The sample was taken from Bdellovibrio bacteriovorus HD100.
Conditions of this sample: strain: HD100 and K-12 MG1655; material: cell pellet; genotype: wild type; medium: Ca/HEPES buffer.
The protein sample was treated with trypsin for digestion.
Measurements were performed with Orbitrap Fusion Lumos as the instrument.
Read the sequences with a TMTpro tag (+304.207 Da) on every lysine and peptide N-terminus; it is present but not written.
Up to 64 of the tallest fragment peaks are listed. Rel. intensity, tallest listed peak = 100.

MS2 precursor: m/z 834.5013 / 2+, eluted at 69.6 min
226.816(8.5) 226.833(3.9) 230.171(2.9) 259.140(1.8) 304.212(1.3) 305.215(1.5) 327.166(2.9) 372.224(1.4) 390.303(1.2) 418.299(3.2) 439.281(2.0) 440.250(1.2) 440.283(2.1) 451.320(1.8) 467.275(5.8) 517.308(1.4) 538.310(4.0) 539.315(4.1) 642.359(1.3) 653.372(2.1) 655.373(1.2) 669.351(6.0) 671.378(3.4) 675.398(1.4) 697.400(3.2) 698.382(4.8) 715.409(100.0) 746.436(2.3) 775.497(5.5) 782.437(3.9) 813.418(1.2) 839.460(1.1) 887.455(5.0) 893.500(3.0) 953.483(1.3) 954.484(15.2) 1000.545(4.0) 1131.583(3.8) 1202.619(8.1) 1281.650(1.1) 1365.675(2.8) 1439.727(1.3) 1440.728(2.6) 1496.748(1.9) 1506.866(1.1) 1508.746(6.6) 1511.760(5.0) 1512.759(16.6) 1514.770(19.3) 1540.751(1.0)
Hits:
#1 IQEAFPQVK - 0.90
PTMs: only the fixed ones; Elemental formula: C65[13C]14H128N14[15N]4O20; Calculated mass: 1666.9903 Da; Precursor mass error: -1.4 ppm; Matched intensity: 7%; Bond coverage: 5 of 8; Protein match: Putative methyltransferase (Bd0926, Q6MPD1); Position in protein: 160-168; Observed mass: 1666.988 Da
Matched peaks: 305.215 [cleaved tag], 390.303 [a1], 418.299 [b1], 451.320 [y1], 675.398 [b3], 746.436 [b4], 775.497 [y4], 893.500 [b5]
Further peaks fit a co-eluting peptide: YAMIGDPTGALTR [z=2] - 517.308 [y5], 539.315 [b2], 715.409 [y7], 887.455 [y9], 1000.545 [y10], 1131.583 [y11], 1202.619 [y12], 1281.650 [b10]